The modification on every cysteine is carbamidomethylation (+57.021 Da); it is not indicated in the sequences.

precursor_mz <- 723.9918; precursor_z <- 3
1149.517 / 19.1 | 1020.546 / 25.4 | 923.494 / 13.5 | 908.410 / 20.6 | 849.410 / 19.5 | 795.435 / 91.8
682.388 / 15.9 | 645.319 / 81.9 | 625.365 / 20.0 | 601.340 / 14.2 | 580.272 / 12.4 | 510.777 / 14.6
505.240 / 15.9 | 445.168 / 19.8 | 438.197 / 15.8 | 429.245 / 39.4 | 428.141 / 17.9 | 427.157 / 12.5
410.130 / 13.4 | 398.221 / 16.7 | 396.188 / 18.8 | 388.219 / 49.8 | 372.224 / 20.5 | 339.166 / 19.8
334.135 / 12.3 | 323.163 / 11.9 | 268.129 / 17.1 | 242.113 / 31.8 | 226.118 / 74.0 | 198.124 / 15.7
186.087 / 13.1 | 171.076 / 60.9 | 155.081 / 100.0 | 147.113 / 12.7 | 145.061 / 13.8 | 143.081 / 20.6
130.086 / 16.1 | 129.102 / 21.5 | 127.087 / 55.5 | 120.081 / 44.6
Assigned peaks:
147.113: y1 +K
388.219: y4 +P[+15.9949]GA
645.319: y7 +P[+15.9949]GS
323.163: y7 2+
849.410: y9 +GF
145.061: b2 +GS
445.168: b5 +DGQ
129.102: y1-H2O
130.086: y1-NH3
427.157: b5-H2O
428.141: b5-NH3
242.113: int. P[+15.9949]GA
268.129: int. P[+15.9949]GP
396.188: int. QP[+15.9949]GP
438.197: int. P[+15.9949]GPP[+15.9949]G
120.081: imm F
Shortlist:
#1 GSDGQP[+15.9949]GPP[+15.9949]GPP[+15.9949]GTAGFP[+15.9949]GSP[+15.9949]GAK (30%)
Measured neutral mass: 2168.954 Da

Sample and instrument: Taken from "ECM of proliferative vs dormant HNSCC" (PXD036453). The study's record names Homo sapiens and Mus musculus. Experimental condition: strain: HEp3; material: tumor xenograft; health: head and neck squamous cell carcinoma; tumor state: proliferative; extract: decellularized ECM-enriched insoluble fraction. Enzyme used for proteolysis: trypsin. Instrument of acquisition: LTQ Orbitrap Velos.